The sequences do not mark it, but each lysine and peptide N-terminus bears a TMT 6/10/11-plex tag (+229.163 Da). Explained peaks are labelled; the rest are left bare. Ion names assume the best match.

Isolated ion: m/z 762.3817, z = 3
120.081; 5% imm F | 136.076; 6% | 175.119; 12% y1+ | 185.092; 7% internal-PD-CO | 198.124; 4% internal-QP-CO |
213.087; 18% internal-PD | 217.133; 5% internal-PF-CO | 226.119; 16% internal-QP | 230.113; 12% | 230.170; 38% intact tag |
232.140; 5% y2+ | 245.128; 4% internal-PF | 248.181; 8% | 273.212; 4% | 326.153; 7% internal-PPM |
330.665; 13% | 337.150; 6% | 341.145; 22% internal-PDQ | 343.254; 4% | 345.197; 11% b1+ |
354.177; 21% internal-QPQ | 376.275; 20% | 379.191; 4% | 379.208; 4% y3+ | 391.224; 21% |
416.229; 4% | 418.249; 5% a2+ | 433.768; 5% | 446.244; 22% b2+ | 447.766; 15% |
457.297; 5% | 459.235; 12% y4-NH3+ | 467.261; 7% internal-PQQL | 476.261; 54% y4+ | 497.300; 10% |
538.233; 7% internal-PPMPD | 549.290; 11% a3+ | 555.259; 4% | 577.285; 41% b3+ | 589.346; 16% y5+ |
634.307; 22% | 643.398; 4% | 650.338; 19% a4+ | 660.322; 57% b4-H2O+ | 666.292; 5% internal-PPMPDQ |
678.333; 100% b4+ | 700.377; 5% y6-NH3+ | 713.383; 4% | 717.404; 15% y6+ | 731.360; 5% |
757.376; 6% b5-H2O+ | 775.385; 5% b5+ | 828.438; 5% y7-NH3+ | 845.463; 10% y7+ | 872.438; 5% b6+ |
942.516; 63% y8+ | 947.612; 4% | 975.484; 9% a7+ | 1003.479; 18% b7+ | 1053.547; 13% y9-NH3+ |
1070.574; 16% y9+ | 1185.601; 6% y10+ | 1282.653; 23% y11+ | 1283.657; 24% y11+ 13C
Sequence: DTMTPPMPDQPQQLPFGR
Certainty: high, 99%
Monoisotopic mass: 2284.1183 Da
Mass error: +2.2 ppm
Share of listed intensity explained: 81%
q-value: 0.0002
Measured neutral mass: 2284.123 Da

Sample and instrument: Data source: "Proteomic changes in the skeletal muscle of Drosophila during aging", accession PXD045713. Organism: Drosophila melanogaster. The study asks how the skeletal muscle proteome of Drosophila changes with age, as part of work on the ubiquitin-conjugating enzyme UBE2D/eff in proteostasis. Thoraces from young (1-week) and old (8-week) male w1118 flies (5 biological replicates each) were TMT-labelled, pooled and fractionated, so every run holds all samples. Proteins were cut into peptides with trypsin. Spectra were recorded on Orbitrap Fusion using HCD fragmentation.